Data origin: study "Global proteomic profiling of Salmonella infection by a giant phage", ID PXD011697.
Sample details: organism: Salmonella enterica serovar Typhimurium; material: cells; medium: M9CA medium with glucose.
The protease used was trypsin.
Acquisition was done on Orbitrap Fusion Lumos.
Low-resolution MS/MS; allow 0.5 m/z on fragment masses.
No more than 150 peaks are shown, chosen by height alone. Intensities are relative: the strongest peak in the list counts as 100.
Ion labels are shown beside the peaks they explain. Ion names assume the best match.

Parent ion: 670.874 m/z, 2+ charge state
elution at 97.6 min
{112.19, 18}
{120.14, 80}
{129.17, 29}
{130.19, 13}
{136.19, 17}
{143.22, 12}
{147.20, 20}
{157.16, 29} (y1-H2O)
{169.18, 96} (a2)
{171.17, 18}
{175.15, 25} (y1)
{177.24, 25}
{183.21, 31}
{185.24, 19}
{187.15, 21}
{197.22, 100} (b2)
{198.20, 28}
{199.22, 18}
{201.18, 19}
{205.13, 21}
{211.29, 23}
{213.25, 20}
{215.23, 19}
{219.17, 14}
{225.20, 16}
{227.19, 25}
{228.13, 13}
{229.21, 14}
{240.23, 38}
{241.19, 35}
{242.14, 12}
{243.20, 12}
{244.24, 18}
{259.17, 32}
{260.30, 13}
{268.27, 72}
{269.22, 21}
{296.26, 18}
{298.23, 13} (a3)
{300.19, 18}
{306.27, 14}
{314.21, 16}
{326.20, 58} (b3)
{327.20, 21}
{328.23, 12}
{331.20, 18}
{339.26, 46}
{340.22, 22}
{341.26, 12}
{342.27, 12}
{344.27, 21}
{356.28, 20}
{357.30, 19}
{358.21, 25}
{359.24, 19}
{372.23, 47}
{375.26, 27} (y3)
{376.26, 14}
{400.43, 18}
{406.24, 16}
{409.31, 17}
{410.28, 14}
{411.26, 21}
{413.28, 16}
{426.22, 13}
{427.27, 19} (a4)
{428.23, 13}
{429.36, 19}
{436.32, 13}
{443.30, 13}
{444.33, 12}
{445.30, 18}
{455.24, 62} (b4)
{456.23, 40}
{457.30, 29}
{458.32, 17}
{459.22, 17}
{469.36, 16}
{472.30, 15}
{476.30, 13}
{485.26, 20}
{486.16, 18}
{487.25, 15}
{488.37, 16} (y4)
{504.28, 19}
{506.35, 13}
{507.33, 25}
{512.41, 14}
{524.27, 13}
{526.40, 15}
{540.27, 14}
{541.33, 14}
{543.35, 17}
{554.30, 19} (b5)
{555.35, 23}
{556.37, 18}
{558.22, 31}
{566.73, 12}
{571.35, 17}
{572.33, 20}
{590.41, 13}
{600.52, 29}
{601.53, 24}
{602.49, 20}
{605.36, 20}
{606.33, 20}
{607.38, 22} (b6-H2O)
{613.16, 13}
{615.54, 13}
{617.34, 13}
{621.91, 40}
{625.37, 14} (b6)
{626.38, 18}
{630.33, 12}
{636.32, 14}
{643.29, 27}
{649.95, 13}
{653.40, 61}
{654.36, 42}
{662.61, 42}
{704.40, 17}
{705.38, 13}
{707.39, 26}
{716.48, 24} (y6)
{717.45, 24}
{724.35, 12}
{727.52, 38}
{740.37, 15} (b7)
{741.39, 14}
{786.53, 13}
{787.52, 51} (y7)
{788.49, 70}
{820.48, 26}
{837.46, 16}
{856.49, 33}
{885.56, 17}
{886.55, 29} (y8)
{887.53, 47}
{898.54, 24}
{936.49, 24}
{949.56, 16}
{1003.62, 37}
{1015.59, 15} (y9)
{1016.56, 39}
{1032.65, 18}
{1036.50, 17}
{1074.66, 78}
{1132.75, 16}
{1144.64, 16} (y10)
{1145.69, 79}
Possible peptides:
* [Delta:H(2)C(2)]-VAEEVADLLLSR [probable]
Modifications: an acetaldehyde adduct on the N-terminus
Intensity explained: 18%
Bond coverage: 9 of 11
Neutral mass: 1339.733 Da
Residues the ladder does not order: V1-A2, L10-S11